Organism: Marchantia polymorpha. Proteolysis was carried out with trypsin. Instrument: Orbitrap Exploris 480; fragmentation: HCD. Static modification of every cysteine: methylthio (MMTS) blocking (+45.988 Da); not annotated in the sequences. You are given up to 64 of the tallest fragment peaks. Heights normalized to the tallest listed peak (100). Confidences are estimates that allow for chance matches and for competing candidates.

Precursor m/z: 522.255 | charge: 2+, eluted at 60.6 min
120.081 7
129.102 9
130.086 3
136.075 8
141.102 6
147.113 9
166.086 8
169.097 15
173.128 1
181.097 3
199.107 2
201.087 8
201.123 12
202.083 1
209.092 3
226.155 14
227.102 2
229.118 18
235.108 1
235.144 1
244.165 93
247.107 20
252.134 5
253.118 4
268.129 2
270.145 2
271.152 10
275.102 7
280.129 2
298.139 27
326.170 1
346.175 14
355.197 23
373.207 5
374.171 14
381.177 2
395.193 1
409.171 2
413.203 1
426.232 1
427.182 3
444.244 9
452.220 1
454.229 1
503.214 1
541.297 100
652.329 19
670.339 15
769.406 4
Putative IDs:
- [Gln->pyro-Glu]-QYVEPAEPK (99%)
Chemical formula: C48H70N10O16; Cleavages seen: 7 of 8; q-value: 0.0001; Source protein: LysM domain-containing protein (AXG93_4448s1050, A0A176VD03); Taxon: Marchantia polymorpha; Stretches of unproven order: Q1-Y2
Labelled peaks:
120.081 7 n/a
129.102 9 y1-H2O
130.086 3 y1-NH3
136.075 8 Y immonium
141.102 6 int PA-CO
147.113 9 y1
166.086 8 n/a
169.097 15 int PA
173.128 1 n/a
181.097 3 n/a
199.107 2 int EP-CO
201.087 8 int AE
201.123 12 int VE-CO
202.083 1 n/a
209.092 3 int EP-H2O
226.155 14 y2-H2O
227.102 2 int EP
229.118 18 int VE
235.108 1 n/a
235.144 1 n/a
244.165 93 y2
247.107 20 a2
252.134 5 n/a
253.118 4 n/a
268.129 2 n/a
270.145 2 n/a
271.152 10 y5^2
275.102 7 b2
280.129 2 int EPA-H2O
298.139 27 int EPA
326.170 1 int VEP
346.175 14 a3
355.197 23 y3-H2O
373.207 5 y3
374.171 14 b3
381.177 2 n/a
395.193 1 int PAEP
409.171 2 n/a
413.203 1 n/a
426.232 1 y4-H2O
427.182 3 int EPAE
444.244 9 y4
452.220 1 n/a
454.229 1 n/a
503.214 1 b4
541.297 100 y5
652.329 19 y6-H2O
670.339 15 y6
769.406 4 y7